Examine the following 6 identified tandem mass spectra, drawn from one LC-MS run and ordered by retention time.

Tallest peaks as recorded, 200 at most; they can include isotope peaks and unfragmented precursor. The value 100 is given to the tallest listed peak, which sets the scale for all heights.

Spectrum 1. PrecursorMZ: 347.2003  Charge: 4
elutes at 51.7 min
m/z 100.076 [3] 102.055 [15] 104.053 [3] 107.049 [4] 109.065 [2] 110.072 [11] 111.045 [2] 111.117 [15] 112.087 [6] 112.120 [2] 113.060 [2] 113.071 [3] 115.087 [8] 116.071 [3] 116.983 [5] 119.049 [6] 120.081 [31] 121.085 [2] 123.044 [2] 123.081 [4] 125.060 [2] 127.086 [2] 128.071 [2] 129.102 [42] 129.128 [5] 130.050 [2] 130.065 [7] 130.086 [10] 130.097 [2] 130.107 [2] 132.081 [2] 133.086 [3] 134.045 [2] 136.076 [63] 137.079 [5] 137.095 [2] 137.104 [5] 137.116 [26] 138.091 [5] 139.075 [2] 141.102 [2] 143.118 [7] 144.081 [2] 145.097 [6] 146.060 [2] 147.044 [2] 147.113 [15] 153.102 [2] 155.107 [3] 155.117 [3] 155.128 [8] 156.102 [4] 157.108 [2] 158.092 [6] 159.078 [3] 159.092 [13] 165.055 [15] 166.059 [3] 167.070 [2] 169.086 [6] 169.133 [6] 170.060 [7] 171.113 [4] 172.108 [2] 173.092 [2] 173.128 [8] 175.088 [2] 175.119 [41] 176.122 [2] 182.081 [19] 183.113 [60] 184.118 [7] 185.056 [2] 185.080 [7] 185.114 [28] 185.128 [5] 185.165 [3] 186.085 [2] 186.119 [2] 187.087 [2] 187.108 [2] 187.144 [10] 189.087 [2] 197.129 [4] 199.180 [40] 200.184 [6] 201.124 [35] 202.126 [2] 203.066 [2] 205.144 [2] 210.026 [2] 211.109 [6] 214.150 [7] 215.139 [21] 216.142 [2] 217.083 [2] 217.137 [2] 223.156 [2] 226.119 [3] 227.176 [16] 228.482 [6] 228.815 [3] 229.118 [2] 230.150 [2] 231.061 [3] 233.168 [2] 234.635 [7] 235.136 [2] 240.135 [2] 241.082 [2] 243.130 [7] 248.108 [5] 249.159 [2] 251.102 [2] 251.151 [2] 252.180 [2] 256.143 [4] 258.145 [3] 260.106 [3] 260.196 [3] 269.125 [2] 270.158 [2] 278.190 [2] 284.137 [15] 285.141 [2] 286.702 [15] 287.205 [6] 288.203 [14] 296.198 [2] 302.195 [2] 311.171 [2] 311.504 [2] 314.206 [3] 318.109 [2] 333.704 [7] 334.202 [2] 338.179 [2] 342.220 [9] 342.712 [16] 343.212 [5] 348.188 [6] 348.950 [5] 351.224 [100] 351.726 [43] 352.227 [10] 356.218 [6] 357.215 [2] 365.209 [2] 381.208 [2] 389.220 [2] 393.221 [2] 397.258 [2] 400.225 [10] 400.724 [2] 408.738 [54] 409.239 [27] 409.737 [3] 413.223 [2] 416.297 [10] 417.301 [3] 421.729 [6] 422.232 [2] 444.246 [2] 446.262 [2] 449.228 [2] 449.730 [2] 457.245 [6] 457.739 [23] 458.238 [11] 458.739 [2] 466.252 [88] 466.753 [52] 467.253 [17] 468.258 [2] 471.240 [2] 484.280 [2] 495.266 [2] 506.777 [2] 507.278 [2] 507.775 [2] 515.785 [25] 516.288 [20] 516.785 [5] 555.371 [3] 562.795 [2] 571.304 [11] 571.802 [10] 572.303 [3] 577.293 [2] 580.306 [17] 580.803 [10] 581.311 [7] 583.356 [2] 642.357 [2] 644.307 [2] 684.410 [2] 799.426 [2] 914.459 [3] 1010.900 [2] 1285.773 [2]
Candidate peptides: {"LIEVDDERKLR": "99%"}
Modified residues: none
Observed mass: 1384.772 Da
Residues the ladder does not order: none
Fragment assignments: 351.224 y5^2; 466.252 y7^2; 408.738 y6^2; 466.753 y7^2 iso1; 351.726 y5^2 iso1; 175.119 y1; 199.180 a2; 201.124 int. EV-CO; 409.239 y6^2 iso1; 515.785 y8^2; 457.739 y7-NH3^2; 516.288 y8^2 iso1; 580.306 y9^2; 467.253 y7^2 iso2; 227.176 b2; 342.712 y5-NH3^2; 102.055 Imm-E; 286.702 y4^2; 288.203 y2; 458.238 y7-NH3^2 iso1; 571.304 y9-H2O^2; 352.227 y5^2 iso2; 416.297 y3; 571.802 y9-H2O^2 iso1; 580.803 y9^2 iso1; 400.225 y6-NH3^2; 342.220 y5-H2O^2; 211.109 int. EV-H2O; 287.205 y4^2 iso1; 457.245 y7-H2O^2; 158.092 y1-NH3; 200.184 a2 iso1; 112.087 Imm-R-NH3; 356.218 b3; 516.785 y8^2 iso2; 343.212 y5-NH3^2 iso1; 555.371 y4-NH3; 231.061 int. DD; 409.737 y6^2 iso2; 572.303 y9-H2O^2 iso2; 417.301 y3 iso1; 229.118 int. EV; 507.775 y8-H2O^2 iso2; 202.126 int. EV-CO iso1; 311.171 y7^3; 507.278 y8-H2O^2 iso1; 506.777 y8-H2O^2; 278.190 y4-NH3^2; 400.724 y6-NH3^2 iso1; 458.739 y7-NH3^2 iso2; 311.504 y7^3 iso1; 684.410 y5-NH3; 157.108 y1-H2O; 176.122 y1 iso1; 203.066 int. DD-CO

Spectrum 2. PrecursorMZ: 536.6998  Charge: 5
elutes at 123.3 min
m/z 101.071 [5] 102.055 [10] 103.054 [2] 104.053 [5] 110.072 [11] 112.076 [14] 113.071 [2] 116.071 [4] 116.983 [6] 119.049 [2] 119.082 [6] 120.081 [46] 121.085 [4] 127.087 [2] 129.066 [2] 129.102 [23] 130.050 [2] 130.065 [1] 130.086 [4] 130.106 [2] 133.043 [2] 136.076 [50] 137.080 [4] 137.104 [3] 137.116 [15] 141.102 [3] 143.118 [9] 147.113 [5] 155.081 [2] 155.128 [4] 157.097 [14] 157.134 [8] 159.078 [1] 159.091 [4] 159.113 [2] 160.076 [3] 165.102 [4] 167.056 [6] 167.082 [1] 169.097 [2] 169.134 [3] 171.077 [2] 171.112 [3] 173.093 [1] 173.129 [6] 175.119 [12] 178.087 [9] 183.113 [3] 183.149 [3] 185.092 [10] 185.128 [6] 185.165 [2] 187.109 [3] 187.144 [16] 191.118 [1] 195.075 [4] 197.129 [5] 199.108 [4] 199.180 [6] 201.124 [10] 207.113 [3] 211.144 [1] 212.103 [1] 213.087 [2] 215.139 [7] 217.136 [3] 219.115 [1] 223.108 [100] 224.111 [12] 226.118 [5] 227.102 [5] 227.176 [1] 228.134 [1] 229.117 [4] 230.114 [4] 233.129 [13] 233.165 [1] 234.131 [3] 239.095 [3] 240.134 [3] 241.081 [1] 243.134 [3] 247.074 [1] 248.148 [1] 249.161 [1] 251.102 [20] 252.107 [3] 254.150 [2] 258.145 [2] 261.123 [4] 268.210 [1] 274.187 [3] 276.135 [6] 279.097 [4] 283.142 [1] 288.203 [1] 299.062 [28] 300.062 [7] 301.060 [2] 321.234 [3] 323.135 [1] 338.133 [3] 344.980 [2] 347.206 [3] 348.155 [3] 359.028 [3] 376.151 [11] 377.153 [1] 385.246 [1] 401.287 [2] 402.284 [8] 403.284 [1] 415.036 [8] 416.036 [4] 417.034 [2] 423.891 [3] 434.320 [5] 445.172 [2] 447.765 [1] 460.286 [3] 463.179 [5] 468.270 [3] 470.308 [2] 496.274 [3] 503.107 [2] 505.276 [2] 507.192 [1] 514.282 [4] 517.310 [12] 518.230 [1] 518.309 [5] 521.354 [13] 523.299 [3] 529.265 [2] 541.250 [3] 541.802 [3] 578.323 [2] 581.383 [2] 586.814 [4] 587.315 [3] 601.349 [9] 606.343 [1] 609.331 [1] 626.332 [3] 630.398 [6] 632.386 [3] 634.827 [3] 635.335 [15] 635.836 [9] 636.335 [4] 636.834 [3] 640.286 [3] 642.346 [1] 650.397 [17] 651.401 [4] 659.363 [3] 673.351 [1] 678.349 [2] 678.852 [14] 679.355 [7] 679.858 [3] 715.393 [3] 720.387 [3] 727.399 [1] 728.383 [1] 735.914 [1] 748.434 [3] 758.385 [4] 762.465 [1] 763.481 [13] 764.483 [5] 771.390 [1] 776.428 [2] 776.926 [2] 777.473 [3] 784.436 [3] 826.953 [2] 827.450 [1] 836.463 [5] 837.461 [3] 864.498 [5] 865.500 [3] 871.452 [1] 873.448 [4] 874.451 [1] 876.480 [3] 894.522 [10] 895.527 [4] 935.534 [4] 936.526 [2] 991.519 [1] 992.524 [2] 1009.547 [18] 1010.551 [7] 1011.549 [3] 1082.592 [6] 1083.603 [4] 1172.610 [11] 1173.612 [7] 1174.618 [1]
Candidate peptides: {"(ac)-TQEKEQIKTLNNKFASFIDKVR": "85%", "anything else": "15%"}
Modified residues: acetylation on the N-terminus
Observed mass: 2678.463 Da
Residues the ladder does not order: T1-K4, E5-K8, L10-K13
Fragment assignments: 120.081 Imm-F; 1009.547 b8-H2O; 517.310 y4; 175.119 y1; 102.055 Imm-E; 402.284 y3; 1010.551 b8-H2O iso1; 630.398 y5; 1082.592 y9; 101.071 Imm-Q; 864.498 y7; 518.309 y4 iso1; 935.534 y8; 514.282 b8^2; 116.071 a1; 1083.603 y9 iso1; 121.085 Imm-F iso1; 865.500 y7 iso1; 640.286 b5-H2O; 777.473 y6; 1011.549 b8-H2O iso2; 274.187 y2; 541.802 y9^2; 468.270 y8^2; 826.953 y14^2; 529.265 b4; 776.428 y13^2; 505.276 b8-H2O^2; 776.926 y13^2 iso1; 827.450 y14^2 iso1; 403.284 y3 iso1

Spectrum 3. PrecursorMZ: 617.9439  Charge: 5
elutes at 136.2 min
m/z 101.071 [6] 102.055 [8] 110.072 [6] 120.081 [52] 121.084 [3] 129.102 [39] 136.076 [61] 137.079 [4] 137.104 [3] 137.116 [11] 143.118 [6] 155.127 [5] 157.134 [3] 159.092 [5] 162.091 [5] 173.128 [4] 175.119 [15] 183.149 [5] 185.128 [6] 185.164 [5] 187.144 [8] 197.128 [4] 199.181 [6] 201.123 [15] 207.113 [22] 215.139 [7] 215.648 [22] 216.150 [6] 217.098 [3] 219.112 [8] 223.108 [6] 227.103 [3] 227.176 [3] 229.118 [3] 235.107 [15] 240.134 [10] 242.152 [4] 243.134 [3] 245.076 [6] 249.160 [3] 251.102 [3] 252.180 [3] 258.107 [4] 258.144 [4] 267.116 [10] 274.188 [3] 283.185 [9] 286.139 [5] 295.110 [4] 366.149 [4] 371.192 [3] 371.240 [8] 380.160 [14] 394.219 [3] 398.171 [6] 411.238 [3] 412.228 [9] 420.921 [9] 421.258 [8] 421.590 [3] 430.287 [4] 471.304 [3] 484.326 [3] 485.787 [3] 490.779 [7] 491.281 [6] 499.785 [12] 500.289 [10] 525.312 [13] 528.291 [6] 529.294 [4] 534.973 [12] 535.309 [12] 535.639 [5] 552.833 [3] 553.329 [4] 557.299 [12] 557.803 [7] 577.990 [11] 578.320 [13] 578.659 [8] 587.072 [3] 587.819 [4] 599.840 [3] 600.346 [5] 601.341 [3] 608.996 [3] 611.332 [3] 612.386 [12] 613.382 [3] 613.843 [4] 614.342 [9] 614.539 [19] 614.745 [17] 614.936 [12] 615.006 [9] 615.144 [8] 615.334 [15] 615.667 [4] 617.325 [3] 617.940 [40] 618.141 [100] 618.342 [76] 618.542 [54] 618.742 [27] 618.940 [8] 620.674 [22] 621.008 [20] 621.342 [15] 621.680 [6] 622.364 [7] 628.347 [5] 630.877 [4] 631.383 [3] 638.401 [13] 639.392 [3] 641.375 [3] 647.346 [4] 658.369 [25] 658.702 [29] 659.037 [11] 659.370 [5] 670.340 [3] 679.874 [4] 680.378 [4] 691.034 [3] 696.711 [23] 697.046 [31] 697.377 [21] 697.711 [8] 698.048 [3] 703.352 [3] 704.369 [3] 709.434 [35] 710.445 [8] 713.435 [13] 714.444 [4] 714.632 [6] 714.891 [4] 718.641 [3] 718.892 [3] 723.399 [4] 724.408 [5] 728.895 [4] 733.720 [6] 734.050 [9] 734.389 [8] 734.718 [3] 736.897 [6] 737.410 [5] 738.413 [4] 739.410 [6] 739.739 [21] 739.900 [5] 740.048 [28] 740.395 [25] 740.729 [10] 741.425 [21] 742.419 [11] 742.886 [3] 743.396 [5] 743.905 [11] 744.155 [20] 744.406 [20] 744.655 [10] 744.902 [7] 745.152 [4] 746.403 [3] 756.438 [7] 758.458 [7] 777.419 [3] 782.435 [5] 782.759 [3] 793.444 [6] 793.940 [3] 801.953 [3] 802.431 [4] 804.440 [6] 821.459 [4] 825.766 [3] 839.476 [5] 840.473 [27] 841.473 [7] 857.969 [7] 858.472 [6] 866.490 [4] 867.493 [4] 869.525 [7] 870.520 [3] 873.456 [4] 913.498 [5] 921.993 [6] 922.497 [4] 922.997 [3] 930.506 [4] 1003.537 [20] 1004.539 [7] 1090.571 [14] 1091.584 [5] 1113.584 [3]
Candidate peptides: {"ITRLQEKEDLQELNDRLAVYIDRVR": "99%"}
Modified residues: none
Observed mass: 3084.683 Da
Residues the ladder does not order: I1-T2, L13-D15, L17-V19, Y20-D22
Fragment assignments: 618.141 p^5 iso1; 618.342 p^5 iso2; 136.076 Imm-Y; 618.542 p^5 iso3; 617.940 p^5; 697.046 y17^3 iso1; 658.702 y16^3 iso1; 658.369 y16^3; 696.711 y17^3; 620.674 y15^3; 215.648 y3^2; 741.425 b6; 697.377 y17^3 iso2; 621.008 y15^3 iso1; 614.539 p-NH3^5; 614.745 p-NH3^5 iso1; 175.119 y1; 621.342 y15^3 iso2; 578.320 y14^3 iso1; 713.435 a6; 612.386 b5; 534.973 y13^3; 557.299 b9^2; 499.785 b8^2; 535.309 y13^3 iso1; 659.037 y16^3 iso2; 577.990 y14^3; 500.289 b8^2 iso1; 614.342 p-H2O^5; 420.921 y10^3; 371.240 b3; 187.144 a2; 421.258 y10^3 iso1; 697.711 y17^3 iso3; 102.055 Imm-E; 578.659 y14^3 iso2; 490.779 b8-H2O^2; 215.139 b2; 622.364 y10-NH3^2; 557.803 b9^2 iso1; 869.525 b7; 857.969 y14-NH3^2; 491.281 b8-H2O^2 iso1; 736.897 y12-NH3^2; 858.472 y14-NH3^2 iso1; 528.291 y4-NH3; 621.680 y15^3 iso3; 216.150 y3^2 iso1; 921.993 y15-NH3^2; 101.071 Imm-Q; 793.444 y13-NH3^2; 804.440 y6-NH3; 535.639 y13^3 iso2; 659.370 y16^3 iso3; 197.128 b2-H2O; 930.506 y15^2; 430.287 y3; 922.497 y15-NH3^2 iso1; 680.378 y11-NH3^2 iso1; 137.079 Imm-Y iso1; 630.877 y10^2; 529.294 y4-NH3 iso1; 613.843 b10^2; 679.874 y11-NH3^2; 821.459 y6; 714.444 a6 iso1; 1113.584 b9; 421.590 y10^3 iso2; 801.953 y13^2; 552.833 y9^2; 793.940 y13-NH3^2 iso1; 371.192 int. LQE; 484.326 b4; 274.188 y2; 411.238 y6^2; 641.375 y5-NH3; 922.997 y15-NH3^2 iso2; 631.383 y10^2 iso1

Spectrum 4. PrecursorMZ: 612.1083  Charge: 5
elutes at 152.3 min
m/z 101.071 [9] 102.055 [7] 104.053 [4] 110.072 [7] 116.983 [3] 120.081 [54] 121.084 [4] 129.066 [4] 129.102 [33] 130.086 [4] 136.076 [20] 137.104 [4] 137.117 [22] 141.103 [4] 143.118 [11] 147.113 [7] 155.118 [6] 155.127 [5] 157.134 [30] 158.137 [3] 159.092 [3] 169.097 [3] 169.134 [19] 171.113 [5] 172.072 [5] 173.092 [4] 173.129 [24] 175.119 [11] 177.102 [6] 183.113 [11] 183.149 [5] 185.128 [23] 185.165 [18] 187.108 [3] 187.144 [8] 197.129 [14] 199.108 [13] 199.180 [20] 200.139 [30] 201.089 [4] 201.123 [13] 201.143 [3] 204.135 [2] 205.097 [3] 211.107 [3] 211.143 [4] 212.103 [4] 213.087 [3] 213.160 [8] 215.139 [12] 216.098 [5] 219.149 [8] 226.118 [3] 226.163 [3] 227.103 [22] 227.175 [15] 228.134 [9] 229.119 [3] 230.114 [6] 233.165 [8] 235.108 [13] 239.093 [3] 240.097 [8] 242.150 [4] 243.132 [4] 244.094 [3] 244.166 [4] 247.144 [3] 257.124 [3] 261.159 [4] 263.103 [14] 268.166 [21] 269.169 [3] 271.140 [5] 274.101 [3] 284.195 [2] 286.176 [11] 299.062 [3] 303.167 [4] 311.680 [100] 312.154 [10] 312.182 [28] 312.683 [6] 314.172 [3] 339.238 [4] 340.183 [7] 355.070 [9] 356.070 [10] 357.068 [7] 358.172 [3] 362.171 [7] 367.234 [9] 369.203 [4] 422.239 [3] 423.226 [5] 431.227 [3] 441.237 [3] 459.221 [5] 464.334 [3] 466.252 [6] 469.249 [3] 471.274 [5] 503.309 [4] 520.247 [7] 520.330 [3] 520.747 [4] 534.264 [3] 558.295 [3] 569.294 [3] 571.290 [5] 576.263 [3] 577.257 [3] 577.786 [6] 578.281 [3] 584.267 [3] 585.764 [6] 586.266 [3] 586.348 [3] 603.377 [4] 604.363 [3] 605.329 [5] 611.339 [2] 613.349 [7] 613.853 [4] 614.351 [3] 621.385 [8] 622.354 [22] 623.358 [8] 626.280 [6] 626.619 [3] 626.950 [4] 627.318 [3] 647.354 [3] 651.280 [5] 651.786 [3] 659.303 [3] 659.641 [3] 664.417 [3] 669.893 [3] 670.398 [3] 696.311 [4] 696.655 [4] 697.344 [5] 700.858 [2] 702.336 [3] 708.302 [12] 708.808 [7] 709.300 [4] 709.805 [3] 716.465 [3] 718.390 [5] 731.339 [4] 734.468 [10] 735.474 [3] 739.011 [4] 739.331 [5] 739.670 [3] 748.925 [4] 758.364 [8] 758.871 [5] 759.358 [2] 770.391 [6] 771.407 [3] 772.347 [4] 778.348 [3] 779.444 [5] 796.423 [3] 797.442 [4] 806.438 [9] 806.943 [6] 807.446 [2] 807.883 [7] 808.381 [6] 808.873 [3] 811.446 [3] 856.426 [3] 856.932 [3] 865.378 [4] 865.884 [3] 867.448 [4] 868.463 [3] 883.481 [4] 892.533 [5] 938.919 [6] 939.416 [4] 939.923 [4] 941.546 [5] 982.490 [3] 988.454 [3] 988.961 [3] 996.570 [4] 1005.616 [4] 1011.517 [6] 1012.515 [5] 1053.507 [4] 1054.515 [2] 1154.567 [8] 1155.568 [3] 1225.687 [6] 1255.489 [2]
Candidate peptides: {"ALTVPELTQQVFDAKNMMAAC(cam)DPRHGR": "90%"}
Modified residues: carbamidomethylation on C21
Observed mass: 3055.505 Da
Residues the ladder does not order: A1-L2, V4-L7, T8-Q10, A19-D22, P23-R24, H25-G26
Fragment assignments: 311.680 y5^2; 120.081 Imm-F; 157.134 a2; 312.182 y5^2 iso1; 185.128 b2; 622.354 y5; 268.166 b3-H2O; 708.302 y12^2; 175.119 y1; 286.176 b3; 101.071 Imm-Q; 367.234 b4-H2O; 623.358 y5 iso1; 520.247 y9^2; 807.883 y14^2; 110.072 Imm-H; 362.171 int. VFD; 340.183 int. PEL; 708.808 y12^2 iso1; 102.055 Imm-E; 938.919 y16^2; 808.381 y14^2 iso1; 585.764 y10^2; 312.683 y5^2 iso2; 626.280 y16^3; 651.280 y11^2; 605.329 y5-NH3; 520.747 y9^2 iso1; 121.084 Imm-F iso1; 865.378 y15^2; 939.416 y16^2 iso1; 939.923 y16^2 iso2; 104.053 Imm-M; 626.950 y16^3 iso2; 303.167 y5-NH3^2; 772.347 y13^2; 369.203 y3; 651.786 y11^2 iso1; 626.619 y16^3 iso1; 269.169 b3-H2O iso1; 569.294 int. PELTQ; 778.348 y20^3; 577.257 y15^3; 441.237 int. PELT; 988.961 y17^2 iso1; 358.172 int. TQQ; 659.303 y17^3; 659.641 y17^3 iso1; 865.884 y15^2 iso1; 586.266 y10^2 iso1; 988.454 y17^2; 158.137 a2 iso1

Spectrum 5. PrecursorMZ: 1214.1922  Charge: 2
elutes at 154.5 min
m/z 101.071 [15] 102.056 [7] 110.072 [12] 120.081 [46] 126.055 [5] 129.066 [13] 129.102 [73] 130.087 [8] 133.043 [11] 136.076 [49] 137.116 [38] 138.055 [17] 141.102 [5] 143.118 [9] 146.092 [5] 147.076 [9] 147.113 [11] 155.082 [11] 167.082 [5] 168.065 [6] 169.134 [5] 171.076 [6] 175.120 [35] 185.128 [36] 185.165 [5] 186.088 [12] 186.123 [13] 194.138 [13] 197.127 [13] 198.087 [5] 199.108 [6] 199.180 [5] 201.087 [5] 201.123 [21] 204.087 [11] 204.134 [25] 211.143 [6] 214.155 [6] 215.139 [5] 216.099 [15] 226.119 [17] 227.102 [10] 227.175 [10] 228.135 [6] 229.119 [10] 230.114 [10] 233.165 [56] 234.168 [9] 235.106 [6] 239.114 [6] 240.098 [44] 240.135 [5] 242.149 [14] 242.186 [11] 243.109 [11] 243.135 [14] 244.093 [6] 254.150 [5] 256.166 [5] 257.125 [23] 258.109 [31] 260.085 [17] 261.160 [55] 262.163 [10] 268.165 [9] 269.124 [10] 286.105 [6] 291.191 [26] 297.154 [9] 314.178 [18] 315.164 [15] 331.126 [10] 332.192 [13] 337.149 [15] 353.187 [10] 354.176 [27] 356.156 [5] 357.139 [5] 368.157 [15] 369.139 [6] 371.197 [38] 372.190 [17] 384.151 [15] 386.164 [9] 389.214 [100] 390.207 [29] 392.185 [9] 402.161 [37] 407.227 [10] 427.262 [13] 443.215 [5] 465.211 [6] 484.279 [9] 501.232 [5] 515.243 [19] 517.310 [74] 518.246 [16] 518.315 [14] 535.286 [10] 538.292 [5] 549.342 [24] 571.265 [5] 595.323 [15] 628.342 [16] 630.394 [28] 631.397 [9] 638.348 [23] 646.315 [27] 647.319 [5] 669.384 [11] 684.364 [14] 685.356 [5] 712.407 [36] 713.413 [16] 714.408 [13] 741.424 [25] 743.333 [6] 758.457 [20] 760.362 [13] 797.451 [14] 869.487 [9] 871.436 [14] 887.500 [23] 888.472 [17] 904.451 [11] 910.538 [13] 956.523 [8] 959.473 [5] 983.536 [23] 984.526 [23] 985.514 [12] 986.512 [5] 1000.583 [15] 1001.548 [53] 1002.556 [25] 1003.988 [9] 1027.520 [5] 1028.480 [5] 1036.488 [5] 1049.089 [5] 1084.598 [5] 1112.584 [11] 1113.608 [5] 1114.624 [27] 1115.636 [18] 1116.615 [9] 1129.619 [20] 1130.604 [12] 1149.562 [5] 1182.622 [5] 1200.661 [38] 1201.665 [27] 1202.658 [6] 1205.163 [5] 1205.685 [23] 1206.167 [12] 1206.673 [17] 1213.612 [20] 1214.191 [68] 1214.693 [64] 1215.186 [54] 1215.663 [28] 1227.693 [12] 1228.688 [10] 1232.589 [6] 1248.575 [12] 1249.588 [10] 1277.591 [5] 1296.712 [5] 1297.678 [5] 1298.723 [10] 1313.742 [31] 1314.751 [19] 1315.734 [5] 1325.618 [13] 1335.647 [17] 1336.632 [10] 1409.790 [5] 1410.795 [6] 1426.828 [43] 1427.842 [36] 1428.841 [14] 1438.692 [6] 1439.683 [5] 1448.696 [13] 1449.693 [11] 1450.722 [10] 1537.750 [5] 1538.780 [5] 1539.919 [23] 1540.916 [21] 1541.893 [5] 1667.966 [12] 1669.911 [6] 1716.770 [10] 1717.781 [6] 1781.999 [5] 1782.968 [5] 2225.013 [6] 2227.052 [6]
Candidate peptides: {"FLEQQNKILLAELEQLKGQGK": "99%"}
Modified residues: none
Observed mass: 2426.370 Da
Residues the ladder does not order: F1-L2
Fragment assignments: 389.214 y4; 517.310 y5; 129.102 y1-H2O; 1214.191 p^2; 1214.693 p^2 iso1; 233.165 a2; 261.160 b2; 1215.186 p^2 iso2; 1001.548 b8; 120.081 Imm-F; 240.098 int. EQ-H2O; 1426.828 y13; 1200.661 y11; 185.128 int. LA; 1427.842 y13 iso1; 258.109 int. EQ; 1313.742 y12; 390.207 b3; 630.394 y6; 1201.665 y11 iso1; 646.315 b5; 1114.624 b9; 204.134 y2; 1002.556 b8 iso1; 741.424 y7-NH3; 257.125 int. QQ; 887.500 y8; 983.536 b8-H2O; 1205.685 p-NH3^2; 1539.919 y14; 984.526 b8-NH3; 1540.916 y14 iso1; 758.457 y7; 1129.619 y10; 1314.751 y12 iso1; 1115.636 b9 iso1; 888.472 b7; 372.190 b3-H2O; 315.164 y3-NH3; 101.071 Imm-Q; 1000.583 y9; 242.149 int. QL; 518.315 y5 iso1; 871.436 b7-NH3; 1428.841 y13 iso2; 243.135 int. LE; 186.123 y2-H2O; 760.362 b6; 332.192 y3; 1227.693 b10; 186.088 int. GQ; 242.186 int. KI; 243.109 int. QN; 1112.584 y10-NH3; 147.113 y1; 262.163 b2 iso1; 227.175 int. IL; 230.114 int. EQ-CO; 1228.688 b10 iso1; 234.168 a2 iso1; 869.487 y8-H2O; 484.279 int. LEQL; 631.397 y6 iso1; 130.087 y1-NH3; 102.056 Imm-E; 1410.795 b12-H2O iso1; 743.333 b6-NH3; 1669.911 b14; 214.155 int. QL-CO; 501.232 b4-NH3; 215.139 int. LE-CO; 1205.163 p-H2O^2; 647.319 b5 iso1; 1409.790 b12-H2O; 1296.712 y12-NH3; 199.180 int. IL-CO; 201.087 int. AE; 443.215 int. AELE

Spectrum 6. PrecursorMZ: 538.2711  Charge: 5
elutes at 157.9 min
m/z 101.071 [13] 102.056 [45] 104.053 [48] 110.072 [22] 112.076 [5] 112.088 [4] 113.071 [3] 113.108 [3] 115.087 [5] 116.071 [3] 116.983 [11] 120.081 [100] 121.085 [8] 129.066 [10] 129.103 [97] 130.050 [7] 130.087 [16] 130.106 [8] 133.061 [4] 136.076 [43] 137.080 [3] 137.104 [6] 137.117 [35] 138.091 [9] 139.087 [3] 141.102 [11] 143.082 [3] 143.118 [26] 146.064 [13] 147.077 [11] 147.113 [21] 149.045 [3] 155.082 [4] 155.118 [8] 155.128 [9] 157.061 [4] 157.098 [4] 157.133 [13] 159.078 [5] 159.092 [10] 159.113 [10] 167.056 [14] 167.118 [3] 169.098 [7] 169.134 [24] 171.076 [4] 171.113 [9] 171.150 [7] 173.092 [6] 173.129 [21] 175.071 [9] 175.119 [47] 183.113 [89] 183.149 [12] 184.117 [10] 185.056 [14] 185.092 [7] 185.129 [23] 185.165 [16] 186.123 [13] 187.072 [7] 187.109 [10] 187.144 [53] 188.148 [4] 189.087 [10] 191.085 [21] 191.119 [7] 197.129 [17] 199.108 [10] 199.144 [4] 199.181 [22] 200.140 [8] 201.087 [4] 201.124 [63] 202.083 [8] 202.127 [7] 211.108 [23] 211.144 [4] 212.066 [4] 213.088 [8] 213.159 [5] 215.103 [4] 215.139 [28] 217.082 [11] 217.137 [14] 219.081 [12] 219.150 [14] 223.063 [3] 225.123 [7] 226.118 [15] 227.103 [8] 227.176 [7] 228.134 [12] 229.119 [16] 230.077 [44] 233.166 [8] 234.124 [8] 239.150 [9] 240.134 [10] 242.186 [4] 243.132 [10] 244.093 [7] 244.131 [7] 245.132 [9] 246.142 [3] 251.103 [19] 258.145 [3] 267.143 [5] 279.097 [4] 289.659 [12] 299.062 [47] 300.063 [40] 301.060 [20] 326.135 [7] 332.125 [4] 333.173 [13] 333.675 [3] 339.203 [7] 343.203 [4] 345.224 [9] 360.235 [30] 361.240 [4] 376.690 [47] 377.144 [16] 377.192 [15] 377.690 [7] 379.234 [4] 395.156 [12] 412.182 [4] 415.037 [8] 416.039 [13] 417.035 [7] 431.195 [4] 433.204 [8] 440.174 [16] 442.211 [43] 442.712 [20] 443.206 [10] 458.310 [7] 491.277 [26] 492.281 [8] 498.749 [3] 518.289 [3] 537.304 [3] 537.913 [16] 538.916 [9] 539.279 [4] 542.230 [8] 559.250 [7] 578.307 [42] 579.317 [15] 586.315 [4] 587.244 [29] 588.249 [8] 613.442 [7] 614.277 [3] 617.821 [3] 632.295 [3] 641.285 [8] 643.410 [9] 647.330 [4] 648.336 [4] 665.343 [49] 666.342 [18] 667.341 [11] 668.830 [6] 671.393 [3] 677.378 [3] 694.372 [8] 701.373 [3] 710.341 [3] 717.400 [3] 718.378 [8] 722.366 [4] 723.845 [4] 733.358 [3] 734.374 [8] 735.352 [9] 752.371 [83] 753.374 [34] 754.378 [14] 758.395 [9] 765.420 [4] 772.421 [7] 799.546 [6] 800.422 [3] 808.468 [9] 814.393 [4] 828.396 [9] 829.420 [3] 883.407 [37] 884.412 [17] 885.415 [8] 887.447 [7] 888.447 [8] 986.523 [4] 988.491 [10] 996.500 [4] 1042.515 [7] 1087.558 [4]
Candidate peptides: {"EVDNFVDKLKSEGETIMSSSMGKR": "90%"}
Modified residues: none
Observed mass: 2686.319 Da
Residues the ladder does not order: E1-V2, D3-L9, K10-T15, G22-K23
Fragment assignments: 120.081 Imm-F; 752.371 y7; 201.124 a2; 665.343 y6; 104.053 Imm-M; 175.119 y1; 376.690 y7^2; 102.056 a1; 442.211 y8^2; 578.307 y5; 883.407 y8; 753.374 y7 iso1; 360.235 y3; 587.244 b5-H2O; 491.277 y4; 211.108 b2-H2O; 442.712 y8^2 iso1; 666.342 y6 iso1; 884.412 y8 iso1; 229.119 b2; 377.144 int. DNF; 440.174 b4-H2O; 377.192 y7^2 iso1; 754.378 y7 iso2; 333.173 y6^2; 289.659 y5^2; 667.341 y6 iso2; 735.352 y7-NH3; 492.281 y4 iso1; 433.204 y8-H2O^2; 121.085 Imm-F iso1; 588.249 b5-H2O iso1; 885.415 y8 iso2; 1042.515 b9-H2O; 202.127 a2 iso1; 326.135 b3-H2O; 996.500 y9; 112.088 Imm-R-NH3; 814.393 y15^2; 361.240 y3 iso1; 647.330 y6-H2O; 722.366 b13-H2O^2; 498.749 y9^2; 333.675 y6^2 iso1; 246.142 y4^2

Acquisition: Organism(s): Homo sapiens. Sample conditions: material: breast tumour tissue (FFPE) spiked with super-SILAC mix. Digested with trypsin. Dissociation method: HCD.